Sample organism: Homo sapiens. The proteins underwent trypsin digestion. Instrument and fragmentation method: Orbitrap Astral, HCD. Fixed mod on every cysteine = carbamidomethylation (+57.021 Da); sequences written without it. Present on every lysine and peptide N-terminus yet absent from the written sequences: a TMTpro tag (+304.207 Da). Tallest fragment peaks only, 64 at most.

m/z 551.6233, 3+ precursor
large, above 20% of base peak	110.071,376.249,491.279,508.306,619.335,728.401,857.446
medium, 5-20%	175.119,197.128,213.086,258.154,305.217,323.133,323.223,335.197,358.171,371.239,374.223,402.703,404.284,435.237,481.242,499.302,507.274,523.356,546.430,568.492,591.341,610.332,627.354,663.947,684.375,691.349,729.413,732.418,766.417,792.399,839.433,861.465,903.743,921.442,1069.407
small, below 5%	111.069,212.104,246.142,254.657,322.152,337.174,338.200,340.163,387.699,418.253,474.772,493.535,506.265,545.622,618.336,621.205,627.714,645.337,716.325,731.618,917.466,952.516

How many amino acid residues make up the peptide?
Residues: 11.

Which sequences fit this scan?
ADQIETQQLM(ox)R [99%]

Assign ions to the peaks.
175.119 = y1 | 258.154 = y2-CH4SO | 322.152 = y2 | 340.163 = TQQ-H2O internal | 358.171 = TQQ internal | 371.239 = y3-CH4SO | 376.249 = b1 | 387.699 = y6-H2O++ | 435.237 = y3 | 491.279 = b2 | 545.622 = parent-H2O+++ | 591.341 = a3 | 619.335 = b3 | 627.354 = y5-CH4SO | 691.349 = y5 | 728.401 = y6-CH4SO | 732.418 = b4 | 792.399 = y6 | 857.446 = y7-CH4SO | 861.465 = b5 | 921.442 = y7

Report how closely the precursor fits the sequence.
Theoretical m/z 551.6247; mass error -2.6 ppm.

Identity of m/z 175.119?
mz=175.119; ion=y1; description=the last residue (R), charge 1+